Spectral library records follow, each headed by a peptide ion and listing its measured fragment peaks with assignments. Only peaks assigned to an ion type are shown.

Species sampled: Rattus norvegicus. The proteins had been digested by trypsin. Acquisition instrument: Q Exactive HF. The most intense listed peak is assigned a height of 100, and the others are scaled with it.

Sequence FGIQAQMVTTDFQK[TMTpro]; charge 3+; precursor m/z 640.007
1043.570 <6> y6
942.522 <7> y5
875.446 <6> b8
858.418 <3> b8-NH3
841.474 <15> y4
824.448 <4> y4-NH3
776.376 <19> b7
759.349 <5> b7-NH3
758.366 <3> b7-H2O
748.381 <3> a7
726.447 <23> y3
645.336 <15> b6
628.307 <7> b6-NH3
579.379 <49> y2
562.352 <41> y2-NH3
561.372 <5> y2-H2O
517.278 <8> b5
489.282 <3> a5
459.202 <4> internal QAQM
451.320 <100> y1
446.240 <8> b4
430.211 <4> internal AQMV
355.214 <3> y3-NH3^2+
331.144 <6> internal AQM
328.162 <9> internal QAQ
318.182 <6> b3
318.130 <9> internal TTD
305.215 <8> cleaved tag
300.119 <10> internal TTD-H2O
299.171 <6> internal GIQ
276.135 <8> internal FQ
260.107 <3> internal QM
242.150 <4> internal IQ
231.116 <3> internal MV
217.082 <6> internal TD
205.097 <6> b2
203.121 <4> internal MV-CO
203.103 <4> internal TT
201.124 <4> internal VT
200.103 <11> internal QA
185.092 <9> internal TT-H2O
175.108 <5> internal TT-CO
120.081 <93> imm. F
P(correct): 0.99

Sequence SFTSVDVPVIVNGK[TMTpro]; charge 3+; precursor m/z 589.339
1030.658 <19> y7
932.478 <7> b9
914.460 <8> b9-H2O
834.537 <16> y5
833.402 <7> b8
817.512 <7> y5-NH3
815.393 <7> b8-H2O
736.352 <8> b7
721.453 <46> y4
718.341 <25> b7-H2O
704.426 <17> y4-NH3
637.283 <12> b6
622.384 <100> y3
619.273 <13> b6-H2O
605.358 <30> y3-NH3
508.342 <70> y2
504.246 <7> b5-H2O
451.320 <62> y1
411.221 <7> internal VDVP
405.177 <9> b4-H2O
403.182 <15> internal TSVD
336.156 <9> b3
318.145 <8> b3-H2O
310.213 <19> internal PVI
305.214 <24> cleaved tag
302.135 <13> internal SVD
235.108 <26> b2
207.113 <83> a2
197.128 <39> internal VP
189.087 <8> internal TS
187.108 <11> internal SV
171.076 <7> internal TS-H2O
169.134 <29> internal VP-CO
120.081 <57> imm. F
P(correct): 0.99

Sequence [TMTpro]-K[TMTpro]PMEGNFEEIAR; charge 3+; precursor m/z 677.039
1670.870 <16> b9
1541.828 <11> b8
1292.594 <100> y11
1265.714 <14> b6
1094.654 <7> b4
1064.499 <9> y9
737.516 <19> b1
709.522 <12> a1
488.283 <7> y4
359.240 <6> y3
305.215 <24> cleaved tag
175.119 <27> y1
120.081 <11> imm. F
P(correct): 0.99

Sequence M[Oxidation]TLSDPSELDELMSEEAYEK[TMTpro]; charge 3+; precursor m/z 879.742
1347.599 <24> b12
1329.589 <9> b12-H2O
1234.515 <60> b11
1216.502 <17> b11-H2O
1159.581 <18> y7
1105.472 <20> b10
1072.549 <8> y6
990.446 <23> b9
943.506 <22> y5
877.361 <32> b8
859.350 <16> b8-H2O
814.463 <51> y4
743.426 <100> y3
671.289 <15> internal PSELDE
580.363 <98> y2
564.233 <23> b5
562.352 <16> y2-H2O
546.223 <7> b5-H2O
542.246 <18> internal PSELD
451.320 <92> y1
362.175 <12> b3
358.161 <16> internal ELD
346.123 <17> internal SEE
305.215 <18> cleaved tag
259.092 <10> internal EE
249.090 <23> b2
245.077 <12> internal DE
229.119 <8> internal LD
217.082 <21> internal SE
213.087 <8> internal DP
199.071 <13> internal SE-H2O
189.087 <10> internal SE-CO
136.076 <36> imm. Y
P(correct): 0.99

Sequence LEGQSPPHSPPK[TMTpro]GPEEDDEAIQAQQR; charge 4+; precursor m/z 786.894
3031.469 <9> y25
2902.427 <26> y24
2885.413 <8> y24-NH3
2717.344 <13> y22
2630.313 <42> y21
2612.297 <11> y21-H2O
2533.259 <19> y20
2516.247 <6> y20-NH3
2436.209 <16> y19
2419.203 <7> y19-NH3
2402.145 <17> b20
2384.138 <5> b20-H2O
2374.150 <6> a20
2331.108 <9> b19
2299.151 <20> y18
2282.136 <6> y18-NH3
2212.118 <100> y17
2202.060 <5> b18
2194.098 <10> y17-H2O
2115.057 <21> y16
2000.992 <6> y15-NH3
1585.709 <6> y14
1302.597 <5> y11
1173.552 <7> y10
943.501 <11> y8
933.443 <11> b9
925.486 <5> y8-H2O
814.453 <24> y7
743.416 <35> y6
630.332 <67> y5
613.305 <11> y5-NH3
502.274 <35> y4
431.236 <9> y3
419.204 <10> internal SPPH
303.177 <6> y2
243.134 <20> b2
215.139 <32> a2
186.087 <6> internal GQ
175.119 <9> y1
110.071 <6> imm. H
P(correct): 0.99